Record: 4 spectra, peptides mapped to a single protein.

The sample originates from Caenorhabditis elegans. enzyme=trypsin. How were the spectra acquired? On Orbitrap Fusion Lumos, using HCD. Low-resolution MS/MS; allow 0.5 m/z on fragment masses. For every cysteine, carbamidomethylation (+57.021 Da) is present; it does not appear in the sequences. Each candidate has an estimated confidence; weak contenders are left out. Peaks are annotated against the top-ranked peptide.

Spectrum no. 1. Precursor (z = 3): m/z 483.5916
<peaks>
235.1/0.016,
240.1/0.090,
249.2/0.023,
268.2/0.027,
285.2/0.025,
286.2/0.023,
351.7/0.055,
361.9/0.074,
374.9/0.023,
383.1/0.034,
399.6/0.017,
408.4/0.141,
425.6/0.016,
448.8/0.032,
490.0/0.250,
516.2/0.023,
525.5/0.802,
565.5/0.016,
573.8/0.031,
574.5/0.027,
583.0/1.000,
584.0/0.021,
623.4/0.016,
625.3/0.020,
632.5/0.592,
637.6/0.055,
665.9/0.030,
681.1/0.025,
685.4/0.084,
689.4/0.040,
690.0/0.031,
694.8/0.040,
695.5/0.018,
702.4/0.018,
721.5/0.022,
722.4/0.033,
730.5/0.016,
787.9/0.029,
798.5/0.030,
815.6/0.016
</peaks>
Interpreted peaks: 702.4 = y7, 351.7 = y7++, 408.4 = y8++, 490.0 = y9++, 525.5 = y10++, 583.0 = y11++, 632.5 = y12++, 689.4 = y13++, 285.2 = b3, 685.4 = y7-NH3, 268.2 = b3-NH3
Proposed peptide: ANVDAYLGGGRLSR
Assignment confidence: 99%

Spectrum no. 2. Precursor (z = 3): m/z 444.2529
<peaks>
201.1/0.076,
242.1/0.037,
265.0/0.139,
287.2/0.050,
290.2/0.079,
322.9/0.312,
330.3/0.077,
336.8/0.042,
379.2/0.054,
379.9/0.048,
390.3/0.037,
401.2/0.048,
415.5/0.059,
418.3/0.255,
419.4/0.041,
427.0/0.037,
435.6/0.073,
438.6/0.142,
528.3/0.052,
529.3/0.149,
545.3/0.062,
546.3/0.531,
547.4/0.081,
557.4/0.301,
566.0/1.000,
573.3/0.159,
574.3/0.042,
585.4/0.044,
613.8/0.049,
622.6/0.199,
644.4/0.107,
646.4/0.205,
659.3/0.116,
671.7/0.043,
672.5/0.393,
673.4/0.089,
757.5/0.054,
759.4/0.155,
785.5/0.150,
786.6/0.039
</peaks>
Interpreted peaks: 290.2 = y2, 418.3 = y3, 546.3 = y4, 659.3 = y5, 330.3 = y5++, 379.9 = y6++, 566.0 = y9++, 622.6 = y10++, 201.1 = b2, 573.3 = b5, 287.2 = b5++, 672.5 = b6, 336.8 = b6++, 785.5 = b7, 528.3 = y4-H2O, 529.3 = y4-NH3, 438.6 = precursor-H2O+++, 419.4 = y3 isotope, 547.4 = y4 isotope, 574.3 = b5 isotope, 673.4 = b6 isotope, 786.6 = b7 isotope
Proposed peptide: SLSREVIQKDR
Assignment confidence: 99%

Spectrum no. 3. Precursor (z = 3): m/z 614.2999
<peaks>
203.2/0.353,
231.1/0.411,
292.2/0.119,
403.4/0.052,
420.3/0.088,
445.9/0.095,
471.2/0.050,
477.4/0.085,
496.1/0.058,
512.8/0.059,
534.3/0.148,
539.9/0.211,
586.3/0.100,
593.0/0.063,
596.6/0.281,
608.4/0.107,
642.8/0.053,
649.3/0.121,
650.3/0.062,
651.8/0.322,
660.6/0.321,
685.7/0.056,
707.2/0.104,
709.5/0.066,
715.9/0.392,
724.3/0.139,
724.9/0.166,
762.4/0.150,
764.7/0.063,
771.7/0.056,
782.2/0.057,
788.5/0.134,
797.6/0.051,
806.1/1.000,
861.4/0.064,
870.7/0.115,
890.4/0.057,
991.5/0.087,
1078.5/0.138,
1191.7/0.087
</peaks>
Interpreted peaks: 534.3 = y4, 649.3 = y5, 762.4 = y6, 890.4 = y7, 445.9 = y7++, 991.5 = y8, 496.1 = y8++, 1078.5 = y9, 539.9 = y9++, 1191.7 = y10, 660.6 = y11++, 724.3 = y12++, 806.1 = y13++, 870.7 = y14++, 231.1 = b2, 650.3 = b5, 861.4 = y14-H2O++, 709.5 = b12-H2O++, 203.2 = a2, 596.6 = y10++ or b10++, 651.8 = y11-H2O++ or y11-NH3++, 608.4 = precursor-H2O+++
Proposed peptide: TEYQQLSTKLDQACR
Assignment confidence: 99%

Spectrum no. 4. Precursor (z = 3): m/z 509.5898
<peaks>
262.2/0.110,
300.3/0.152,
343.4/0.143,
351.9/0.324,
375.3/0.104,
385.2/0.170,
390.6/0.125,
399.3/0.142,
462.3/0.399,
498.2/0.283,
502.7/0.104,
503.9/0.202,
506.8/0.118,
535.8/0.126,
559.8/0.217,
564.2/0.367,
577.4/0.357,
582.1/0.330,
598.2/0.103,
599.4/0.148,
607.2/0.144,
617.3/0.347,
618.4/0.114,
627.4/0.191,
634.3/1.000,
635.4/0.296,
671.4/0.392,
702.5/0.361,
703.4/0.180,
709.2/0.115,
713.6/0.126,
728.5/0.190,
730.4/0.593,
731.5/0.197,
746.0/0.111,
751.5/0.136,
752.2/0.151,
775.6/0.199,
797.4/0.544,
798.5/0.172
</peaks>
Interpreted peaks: 262.2 = y2, 375.3 = y3, 462.3 = y4, 577.4 = y5, 634.3 = y6, 797.4 = y7, 399.3 = y7++, 671.4 = y12++, 728.5 = y13++, 617.3 = b6, 730.4 = b7, 503.9 = precursor-H2O+++, 618.4 = b6 isotope, 635.4 = y6 isotope, 731.5 = b7 isotope, 798.5 = y7 isotope
Proposed peptide: ANSRTSIYGDSLSR
Assignment confidence: 99%

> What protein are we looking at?
Aggrecan core protein (CELE_T23E7.2, H2KZS2).

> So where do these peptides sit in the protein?
ANSRTSIYGDSLSR (768-781), ANVDAYLGGGRLSR (786-799), SLSREVIQKDR (881-891), TEYQQLSTKLDQACR (894-908).

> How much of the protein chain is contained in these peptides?
Coverage: 54 of 988 residues, 5%.